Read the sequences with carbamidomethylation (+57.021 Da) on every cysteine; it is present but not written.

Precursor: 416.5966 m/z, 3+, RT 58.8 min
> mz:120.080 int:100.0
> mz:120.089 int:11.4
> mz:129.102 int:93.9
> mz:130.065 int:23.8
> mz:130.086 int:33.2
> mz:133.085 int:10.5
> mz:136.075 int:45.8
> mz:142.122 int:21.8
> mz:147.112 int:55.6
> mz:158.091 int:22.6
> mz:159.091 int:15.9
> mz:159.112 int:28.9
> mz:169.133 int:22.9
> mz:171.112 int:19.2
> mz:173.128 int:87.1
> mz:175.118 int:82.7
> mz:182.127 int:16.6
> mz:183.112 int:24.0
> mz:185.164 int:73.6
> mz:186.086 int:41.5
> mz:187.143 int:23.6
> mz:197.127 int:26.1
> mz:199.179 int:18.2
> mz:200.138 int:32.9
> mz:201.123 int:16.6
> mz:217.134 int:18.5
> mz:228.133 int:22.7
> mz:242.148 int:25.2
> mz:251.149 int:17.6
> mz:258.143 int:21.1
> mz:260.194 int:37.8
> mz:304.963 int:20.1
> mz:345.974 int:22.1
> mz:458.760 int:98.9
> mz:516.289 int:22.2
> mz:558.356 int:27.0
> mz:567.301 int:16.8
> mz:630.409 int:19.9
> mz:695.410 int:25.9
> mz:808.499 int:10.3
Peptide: VIQVLHGLQLK
Confidence in the match: 0.99
Alternative assignments: none
Mods: none | Chemical formula: C58H102N16O14 | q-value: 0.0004 | From protein: PHD finger protein 20 (Phf20, Q8BLG0) | Precursor neutral mass: 1246.768 Da | Stretches of unproven order: V1-V4, G7-Q9
Fragment assignments: 129.102 (y1-H2O+), 185.164 (a2+), 147.112 (y1+), 260.194 (y2+), 130.086 (y1-NH3+), 558.356 (y5+), 695.410 (y6+), 808.499 (y7+)

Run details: Sample: Mus musculus. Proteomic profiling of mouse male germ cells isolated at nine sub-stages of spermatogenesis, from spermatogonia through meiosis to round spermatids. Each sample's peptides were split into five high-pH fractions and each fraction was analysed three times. Recorded for this sample: material: male germ cells; fraction: fraction 5. Protease: trypsin. The instrument was Q Exactive HF, and the fragmentation method was HCD.